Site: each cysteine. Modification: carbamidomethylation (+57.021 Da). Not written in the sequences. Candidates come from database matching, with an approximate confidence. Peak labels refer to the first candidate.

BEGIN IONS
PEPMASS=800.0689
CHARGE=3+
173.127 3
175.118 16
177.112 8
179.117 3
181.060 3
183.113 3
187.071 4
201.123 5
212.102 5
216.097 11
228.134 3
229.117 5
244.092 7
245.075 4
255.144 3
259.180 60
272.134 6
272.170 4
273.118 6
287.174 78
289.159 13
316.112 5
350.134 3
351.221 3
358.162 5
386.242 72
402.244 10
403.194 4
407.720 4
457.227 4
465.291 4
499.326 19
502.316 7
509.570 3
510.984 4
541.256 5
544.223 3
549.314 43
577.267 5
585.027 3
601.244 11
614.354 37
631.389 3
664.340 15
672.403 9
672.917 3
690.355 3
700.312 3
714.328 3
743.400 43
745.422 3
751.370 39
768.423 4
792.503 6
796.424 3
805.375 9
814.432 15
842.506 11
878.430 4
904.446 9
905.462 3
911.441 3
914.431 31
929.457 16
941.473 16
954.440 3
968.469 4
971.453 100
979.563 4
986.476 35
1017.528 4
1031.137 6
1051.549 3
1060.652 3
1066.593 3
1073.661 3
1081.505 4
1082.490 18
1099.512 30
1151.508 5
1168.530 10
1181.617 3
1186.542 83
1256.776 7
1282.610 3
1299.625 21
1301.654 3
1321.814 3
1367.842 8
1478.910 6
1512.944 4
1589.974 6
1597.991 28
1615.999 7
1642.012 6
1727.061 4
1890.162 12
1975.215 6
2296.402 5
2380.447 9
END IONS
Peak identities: 173.127 is int. LS-CO, 175.118 is y1, 183.113 is int. LS-H2O, 187.071 is int. AD, 201.123 is int. LS, 216.097 is int. SQ, 228.134 is int. IN, 229.117 is int. LD, 244.092 is int. ADG, 245.075 is int. DE, 259.180 is a2, 272.134 is y2-NH3, 273.118 is int. SQG, 287.174 is b2, 289.159 is y2, 316.112 is int. DEA, 350.134 is int. SDF, 358.162 is int. LDE, 386.242 is b3, 402.244 is y3, 457.227 is int. VLDE, 499.326 is b4, 541.256 is y9-H2O++, 549.314 is y4, 614.354 is b5, 664.340 is y5, 743.400 is b6, 751.370 is y6, 796.424 is b7-H2O, 814.432 is b7, 911.441 is b8-H2O, 914.431 is y7, 929.457 is b8, 968.469 is b9-H2O, 971.453 is y8, 986.476 is b9, 1081.505 is y9-H2O, 1082.490 is y9-NH3, 1099.512 is y9, 1168.530 is y10-H2O, 1186.542 is y10, 1282.610 is y11-NH3, 1299.625 is y11
Candidate: (+26)-FLVLDEADGLLSQGYSDFINR [fairly high, 90%]
Modifications: an acetaldehyde adduct on the N-terminus
Precursor mass error: -0.2 ppm
Bonds covered: 19 of 20
From protein: ATP-dependent RNA helicase DDX1 (Ddx1, Q641Y8)
Residues: 366-386
Taxon: Rattus norvegicus
Measured neutral mass: 2397.185 Da
Stretches of unproven order: F1-L2

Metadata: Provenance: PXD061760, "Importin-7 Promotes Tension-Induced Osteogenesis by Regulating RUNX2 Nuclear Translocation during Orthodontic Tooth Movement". Sample origin: Rattus norvegicus. The sample: material: bone marrow mesenchymal stem cells (lysate); pull-down: anti-IPO7 antibody; extract: immunoprecipitate. The digest was prepared with trypsin. Spectra from Q Exactive. Fragment m/z values are singly charged equivalents where a charge could be assigned, and as recorded otherwise.